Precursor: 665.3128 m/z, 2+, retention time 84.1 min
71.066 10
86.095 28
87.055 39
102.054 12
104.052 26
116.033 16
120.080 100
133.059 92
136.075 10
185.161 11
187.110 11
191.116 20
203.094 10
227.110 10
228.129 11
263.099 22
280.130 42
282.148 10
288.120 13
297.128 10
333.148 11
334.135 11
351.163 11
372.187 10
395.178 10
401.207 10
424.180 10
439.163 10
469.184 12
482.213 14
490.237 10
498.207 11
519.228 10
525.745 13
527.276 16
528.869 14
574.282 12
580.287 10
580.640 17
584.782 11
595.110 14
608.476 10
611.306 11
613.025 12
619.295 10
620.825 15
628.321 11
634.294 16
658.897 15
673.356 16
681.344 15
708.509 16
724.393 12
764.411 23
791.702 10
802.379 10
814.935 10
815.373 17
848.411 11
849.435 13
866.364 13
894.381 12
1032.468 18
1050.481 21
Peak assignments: immonium F at 120.080, y1 at 133.059, y2 at 280.130, immonium N at 87.055, immonium L/I at 86.095, immonium M at 104.052, y2-NH3 at 263.099, b10 at 1050.481, b10-H2O at 1032.468, y7 at 815.373, y1-NH3 at 116.033, y4 at 482.213, b3 at 288.120, immonium E at 102.054, y3-NH3 at 334.135, y3 at 351.163, b6-NH3 at 611.306, b6 at 628.321, b8 at 848.411, b4 at 401.207, immonium Y at 136.075
ID: TEGINIGYMAFN (very high, 99%)
Elemental formula: C59H88N14O19S
Mass error: +3.0 ppm
Intensity explained: 50%
Bond coverage: 8 of 11
Protein match: ABC transporter substrate-binding protein (oppA, I3R270)
Protein's organism: Haloferax mediterranei
Peptide ends: one end was not made by the enzyme
Order not fixed by the main ion series: T1-G3, G7-Y8

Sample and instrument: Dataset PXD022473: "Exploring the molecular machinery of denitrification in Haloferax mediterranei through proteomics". Derived from Haloferax mediterranei ATCC 33500. Sample details: strain: R-4 (ATCC 33500); material: membrane fraction (detergent micelles); genotype: wild type; treatment: anaerobic with 50 mM nitrate (denitrifying); time: 6 days anaerobic incubation; medium: 20% salt water with 0.5% yeast extract; extract: Triton X-100 solubilised membrane proteins; method: reversed-phase peptide LC, positive ESI QTOF, Auto MS/MS. Protease: trypsin. Precursor fragmentation: CID.